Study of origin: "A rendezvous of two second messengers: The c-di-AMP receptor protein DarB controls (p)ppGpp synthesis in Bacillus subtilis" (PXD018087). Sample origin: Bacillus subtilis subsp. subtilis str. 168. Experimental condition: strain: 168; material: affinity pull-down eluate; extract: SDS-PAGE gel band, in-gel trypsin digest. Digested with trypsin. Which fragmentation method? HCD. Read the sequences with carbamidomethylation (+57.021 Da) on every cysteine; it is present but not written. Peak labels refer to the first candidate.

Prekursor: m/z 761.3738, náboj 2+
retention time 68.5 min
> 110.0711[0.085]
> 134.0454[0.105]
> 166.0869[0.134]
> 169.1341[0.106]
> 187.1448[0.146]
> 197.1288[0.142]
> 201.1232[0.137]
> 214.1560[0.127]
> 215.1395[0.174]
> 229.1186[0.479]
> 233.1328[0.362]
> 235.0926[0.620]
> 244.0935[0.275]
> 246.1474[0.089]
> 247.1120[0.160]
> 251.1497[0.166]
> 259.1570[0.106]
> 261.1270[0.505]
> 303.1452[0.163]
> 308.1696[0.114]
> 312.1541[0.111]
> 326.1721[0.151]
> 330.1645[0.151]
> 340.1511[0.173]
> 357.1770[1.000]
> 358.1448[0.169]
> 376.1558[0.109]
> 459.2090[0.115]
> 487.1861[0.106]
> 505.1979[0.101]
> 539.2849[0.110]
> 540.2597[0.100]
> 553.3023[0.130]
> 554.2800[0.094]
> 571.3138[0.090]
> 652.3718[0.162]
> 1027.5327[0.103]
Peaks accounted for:
m/z 134.05: y1 +D
m/z 235.09: y2 +T
m/z 229.12: b2 +LD
m/z 357.18: b3 +Q
m/z 571.31: b5 +IT
m/z 1027.53: b9
m/z 330.16: y3-H2O
m/z 340.15: b3-NH3
m/z 553.30: b5-H2O
m/z 554.28: b5-NH3
m/z 652.37: b6-H2O
m/z 201.12: a2
m/z 187.14: IT-CO internal
m/z 197.13: IT-H2O internal
m/z 215.14: IT internal
m/z 233.13: M[Oxidation]L-CO internal
m/z 244.09: DQ internal
m/z 247.11: VM[Oxidation] internal
m/z 261.13: M[Oxidation]L internal
m/z 358.14: EVM[Oxidation]-H2O internal
m/z 376.16: EVM[Oxidation] internal
m/z 459.21: TVEE internal
m/z 505.20: EEVM[Oxidation] internal
ID: LDQITVEEVM[Oxidation]LTD (99%)
PTMs: oxidation on M10
Formula: C64H108N14O26S
Monoisotopic mass: 1520.7280 Da
Matched intensity: 77%
Backbone bonds with an ion: 6 of 12
Protein: Cyclic di-AMP receptor B (darB, O31698)
Location: 81-93
Taxon: Bacillus subtilis
Precursor neutral mass: 1520.733 Da
Termini: one end was not made by the enzyme
Residues the ladder does not order: L1-D2, I4-T5, V6-V9, M10-L11